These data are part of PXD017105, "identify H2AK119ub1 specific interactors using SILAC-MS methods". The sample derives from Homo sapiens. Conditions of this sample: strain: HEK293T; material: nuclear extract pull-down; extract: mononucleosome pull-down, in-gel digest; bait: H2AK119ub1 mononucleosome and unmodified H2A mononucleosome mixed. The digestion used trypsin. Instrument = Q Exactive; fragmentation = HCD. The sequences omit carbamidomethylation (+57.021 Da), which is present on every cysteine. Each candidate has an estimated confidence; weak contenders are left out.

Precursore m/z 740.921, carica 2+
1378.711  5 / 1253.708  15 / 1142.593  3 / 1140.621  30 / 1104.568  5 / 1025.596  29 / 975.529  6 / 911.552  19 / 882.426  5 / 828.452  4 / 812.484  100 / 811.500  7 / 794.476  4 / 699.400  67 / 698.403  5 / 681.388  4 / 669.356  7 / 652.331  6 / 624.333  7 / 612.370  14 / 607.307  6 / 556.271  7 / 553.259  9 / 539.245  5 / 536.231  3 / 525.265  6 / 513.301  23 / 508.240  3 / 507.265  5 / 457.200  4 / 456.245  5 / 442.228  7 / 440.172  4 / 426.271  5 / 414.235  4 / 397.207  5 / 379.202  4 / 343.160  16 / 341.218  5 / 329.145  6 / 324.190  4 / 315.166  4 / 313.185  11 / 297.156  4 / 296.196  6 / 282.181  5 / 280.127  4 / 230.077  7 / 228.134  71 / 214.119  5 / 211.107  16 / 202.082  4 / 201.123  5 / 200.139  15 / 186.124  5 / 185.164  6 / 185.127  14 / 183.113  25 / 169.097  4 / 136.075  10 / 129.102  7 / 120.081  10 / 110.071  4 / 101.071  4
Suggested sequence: LNLDNVISVSIGAR[Label:13C(6)15N(4)]
ID confidence: near certain, 99%
Also possible: nothing close
Backbone bonds with an ion: 11 of 13; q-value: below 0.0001; Protein: Probable ATP-dependent RNA helicase DDX52 (DDX52, Q9Y2R4); Residues: 366-379; Measured neutral mass: 1479.827 Da
Assigned peaks:
mz,ion
183.113,internal IS-H2O
185.127,y(1)
186.124,internal NV-CO
200.139,a(2)
201.123,internal IS
202.082,internal DN-CO
211.107,b(2)-NH3
214.119,internal NV
228.134,b(2)
230.077,internal DN
313.185,y(3)
324.190,b(3)-NH3
329.145,internal DNV
341.218,b(3)
343.160,internal NLD
414.235,internal NVIS
426.271,y(4)
442.228,internal LDNV
456.245,b(4)
457.200,internal NLDN
513.301,y(5)
553.259,b(5)-NH3
612.370,y(6)
652.331,b(6)-NH3
669.356,b(6)
681.388,y(7)-H2O
699.400,y(7)
794.476,y(8)-H2O
812.484,y(8)
911.552,y(9)
1025.596,y(10)
1140.621,y(11)
1253.708,y(12)